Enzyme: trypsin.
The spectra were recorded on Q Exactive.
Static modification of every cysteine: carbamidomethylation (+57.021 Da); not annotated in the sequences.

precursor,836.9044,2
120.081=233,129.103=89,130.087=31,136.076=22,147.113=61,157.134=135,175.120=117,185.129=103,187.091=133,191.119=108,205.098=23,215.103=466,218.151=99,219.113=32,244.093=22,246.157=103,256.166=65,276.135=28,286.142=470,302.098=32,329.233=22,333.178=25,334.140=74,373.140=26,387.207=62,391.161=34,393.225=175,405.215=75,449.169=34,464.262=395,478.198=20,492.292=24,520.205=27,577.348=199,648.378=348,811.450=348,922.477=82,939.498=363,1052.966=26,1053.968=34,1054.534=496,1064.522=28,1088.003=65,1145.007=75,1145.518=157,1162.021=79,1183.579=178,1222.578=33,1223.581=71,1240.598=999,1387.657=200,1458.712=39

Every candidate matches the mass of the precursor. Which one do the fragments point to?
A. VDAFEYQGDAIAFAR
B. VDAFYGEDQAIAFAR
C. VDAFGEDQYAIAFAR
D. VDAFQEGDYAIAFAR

C - VDAFGEDQYAIAFAR. Matched b and y ion counts: 11 for A, 11 for B, 15 for C and 12 for D.

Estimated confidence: almost certain
What each peak is:
y11: 1240.598
y9: 1054.534
b3: 286.142
b2: 215.103
y4: 464.262
y8: 939.498
y7: 811.450
y6: 648.378
immonium F: 120.081
y12: 1387.657
y5: 577.348
y10: 1183.579
y3: 393.225
int(AI-28): 157.134
y1: 175.120
int(AF-28): 191.119
int(AI): 185.129
y2: 246.157
y8-17: 922.477
int(DAF): 334.140
y11-17: 1223.581
int(AIA): 256.166
y13: 1458.712
int(DAFG): 391.161
int(FGED): 449.169
y11-18: 1222.578
int(AF): 219.113
int(GED): 302.098
int(AFG): 276.135
int(FG): 205.098
immonium Y: 136.076
int(DQ): 244.093